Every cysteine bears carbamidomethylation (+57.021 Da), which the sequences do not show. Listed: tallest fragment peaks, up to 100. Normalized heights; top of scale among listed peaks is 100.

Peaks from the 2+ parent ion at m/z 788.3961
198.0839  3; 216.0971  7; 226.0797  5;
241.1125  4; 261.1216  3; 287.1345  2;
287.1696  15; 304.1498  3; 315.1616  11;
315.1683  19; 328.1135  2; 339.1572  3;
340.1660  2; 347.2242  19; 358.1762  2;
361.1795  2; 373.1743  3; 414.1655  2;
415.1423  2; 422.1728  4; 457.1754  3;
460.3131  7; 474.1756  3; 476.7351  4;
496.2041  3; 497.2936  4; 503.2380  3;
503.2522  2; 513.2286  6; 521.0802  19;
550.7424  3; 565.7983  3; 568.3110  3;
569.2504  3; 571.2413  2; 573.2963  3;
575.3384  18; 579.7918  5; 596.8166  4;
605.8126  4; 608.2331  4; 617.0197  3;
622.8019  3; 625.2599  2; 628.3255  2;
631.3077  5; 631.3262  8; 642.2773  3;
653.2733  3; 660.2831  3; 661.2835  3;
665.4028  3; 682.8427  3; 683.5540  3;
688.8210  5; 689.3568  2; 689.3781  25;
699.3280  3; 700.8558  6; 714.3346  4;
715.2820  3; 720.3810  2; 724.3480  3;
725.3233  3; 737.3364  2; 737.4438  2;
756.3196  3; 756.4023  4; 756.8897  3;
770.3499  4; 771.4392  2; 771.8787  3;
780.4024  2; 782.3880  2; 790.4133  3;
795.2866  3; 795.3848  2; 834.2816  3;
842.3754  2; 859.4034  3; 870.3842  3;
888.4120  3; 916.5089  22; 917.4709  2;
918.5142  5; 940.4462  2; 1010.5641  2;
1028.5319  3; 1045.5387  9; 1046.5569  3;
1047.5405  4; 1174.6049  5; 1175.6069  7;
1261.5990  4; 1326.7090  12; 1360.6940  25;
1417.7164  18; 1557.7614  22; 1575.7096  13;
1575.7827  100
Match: SAGVSEENLNDLLSK [0.99]
Theoretical neutral mass: 1574.7788 Da; Error: -0.7 ppm; Share of listed intensity explained: 53%; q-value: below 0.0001; Source protein: Protein FMP27, mitochondrial (FMP27, Q06179); Location: 1897-1911; Residues whose order the peaks leave open: S1-A2, N8-L9, L13-K15
Peak annotations:
1575.7827  parent
1360.6940  y12
689.3781  y6
916.5089  y8
347.2242  y3
315.1683  b4
1417.7164  y13
575.3384  y5
287.1696  a4
1045.5387  y9
631.3262  y11++
460.3131  y4
216.0971  b3
1175.6069  y10 M+1
700.8558  y13-NH3++
513.2286  b6-H2O
1174.6049  y10
1028.5319  y9-NH3
198.0839  b3-H2O
622.8019  y11-NH3++
756.3196  b8-H2O
870.3842  b9-NH3
373.1743  internal-GVSE
642.2773  b7-H2O
660.2831  b7

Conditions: The analysed material came from Saccharomyces cerevisiae. Experimental condition: strain: BY4741; material: isolated vacuoles; genotype: wild type; time: stationary phase. The protease used was trypsin. The spectra were recorded on timsTOF Pro.